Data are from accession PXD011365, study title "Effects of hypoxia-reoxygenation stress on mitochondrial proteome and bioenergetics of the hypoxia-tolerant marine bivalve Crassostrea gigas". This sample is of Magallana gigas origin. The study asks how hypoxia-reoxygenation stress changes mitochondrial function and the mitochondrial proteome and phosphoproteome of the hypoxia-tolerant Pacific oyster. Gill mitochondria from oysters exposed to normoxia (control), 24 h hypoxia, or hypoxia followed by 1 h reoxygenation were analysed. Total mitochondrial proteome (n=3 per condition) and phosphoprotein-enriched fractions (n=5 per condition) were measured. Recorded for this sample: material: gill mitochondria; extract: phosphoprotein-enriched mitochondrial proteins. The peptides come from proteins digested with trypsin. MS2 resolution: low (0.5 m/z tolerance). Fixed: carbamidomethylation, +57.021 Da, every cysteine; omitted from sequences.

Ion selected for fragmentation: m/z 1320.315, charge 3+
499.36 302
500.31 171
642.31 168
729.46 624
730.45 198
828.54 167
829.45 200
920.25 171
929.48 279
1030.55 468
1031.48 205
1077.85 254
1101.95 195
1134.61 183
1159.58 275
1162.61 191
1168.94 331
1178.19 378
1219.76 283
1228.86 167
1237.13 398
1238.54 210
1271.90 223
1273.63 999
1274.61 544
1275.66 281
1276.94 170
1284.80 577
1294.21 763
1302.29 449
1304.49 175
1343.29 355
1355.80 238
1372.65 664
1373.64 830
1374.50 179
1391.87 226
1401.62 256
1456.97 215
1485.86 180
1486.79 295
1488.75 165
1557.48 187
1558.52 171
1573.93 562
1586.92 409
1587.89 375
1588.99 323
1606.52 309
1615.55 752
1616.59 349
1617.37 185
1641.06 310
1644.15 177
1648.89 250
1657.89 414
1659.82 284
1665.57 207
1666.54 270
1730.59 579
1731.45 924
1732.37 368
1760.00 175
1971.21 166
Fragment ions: 499.36 is y5; 642.31 is b6; 729.46 is y7; 730.45 is y7 isotope; 828.54 is y8; 829.45 is y16^2; 929.48 is y9; 1030.55 is y10; 1031.48 is y10 isotope; 1159.58 is y11; 1237.13 is b26^2; 1273.63 is y12; 1274.61 is y12 isotope; 1276.94 is y39^3; 1284.80 is b27-H2O^2; 1343.29 is b28^2; 1372.65 is y13; 1485.86 is y14; 1586.92 is y15; 1587.89 is y15 isotope; 1606.52 is b33-H2O^2; 1615.55 is b33^2; 1657.89 is y16; 1730.59 is b35^2
Call: EKPDATPTPSVESVASEASSAASTATLVNETTVTEPSPAK isolated at M+1
Est. probability: 85%
Competing matches: none
Chemical formula: C166H273N43O68
Calculated mass: 3956.9226 Da
Cleavages seen: 13 of 39
Neutral mass: 3957.923 Da (M+1 peak)